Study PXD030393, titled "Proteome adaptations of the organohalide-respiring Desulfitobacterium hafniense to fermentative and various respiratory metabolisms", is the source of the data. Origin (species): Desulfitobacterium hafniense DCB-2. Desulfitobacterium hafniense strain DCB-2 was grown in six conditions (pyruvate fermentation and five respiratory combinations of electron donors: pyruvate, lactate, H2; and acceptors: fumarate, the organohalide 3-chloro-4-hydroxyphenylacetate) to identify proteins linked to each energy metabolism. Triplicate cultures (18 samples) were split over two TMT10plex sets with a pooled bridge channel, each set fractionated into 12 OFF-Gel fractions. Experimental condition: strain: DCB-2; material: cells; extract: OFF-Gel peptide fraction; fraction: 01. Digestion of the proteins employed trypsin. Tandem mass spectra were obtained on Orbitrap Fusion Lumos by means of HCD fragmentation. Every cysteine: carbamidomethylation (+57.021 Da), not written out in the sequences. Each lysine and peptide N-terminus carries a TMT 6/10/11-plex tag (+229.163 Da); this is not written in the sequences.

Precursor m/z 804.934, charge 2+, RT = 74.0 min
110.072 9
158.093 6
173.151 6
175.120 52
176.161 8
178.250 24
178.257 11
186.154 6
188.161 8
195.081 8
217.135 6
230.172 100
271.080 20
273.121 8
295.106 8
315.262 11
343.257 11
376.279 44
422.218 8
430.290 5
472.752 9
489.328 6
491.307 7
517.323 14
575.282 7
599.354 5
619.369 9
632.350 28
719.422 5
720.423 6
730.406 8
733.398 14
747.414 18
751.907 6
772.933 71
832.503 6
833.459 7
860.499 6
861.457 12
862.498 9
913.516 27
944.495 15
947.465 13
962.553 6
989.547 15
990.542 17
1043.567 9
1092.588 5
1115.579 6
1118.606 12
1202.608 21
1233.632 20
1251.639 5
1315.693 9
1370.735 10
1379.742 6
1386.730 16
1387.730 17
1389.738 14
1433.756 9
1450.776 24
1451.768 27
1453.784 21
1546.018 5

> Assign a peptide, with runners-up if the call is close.
  LSSDTQM(ox)VVIDR - confident

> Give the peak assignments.
175.120 = y1; 343.257 = b1; 430.290 = b2; 517.323 = b3; 632.350 = b4; 733.398 = b5; 861.457 = b6; 158.093 = y1-17; 273.121 = y2-17; 913.516 = y8-64; 1115.579 = y10-64; 1202.608 = y11-64; 944.495 = b7-64; 1043.567 = b8-64; 315.262 = a1; 489.328 = a3; 833.459 = a6; 772.933 = precursor-64^2; 230.172 = tag ion

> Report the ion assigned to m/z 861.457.
At m/z 861.457: b6, corresponding to the first 6 residues (LSSDTQ), charge 1+.

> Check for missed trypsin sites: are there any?
Count: 0.

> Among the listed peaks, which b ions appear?
b1, b2, b3, b4, b5 and b6.

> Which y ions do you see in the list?
y1.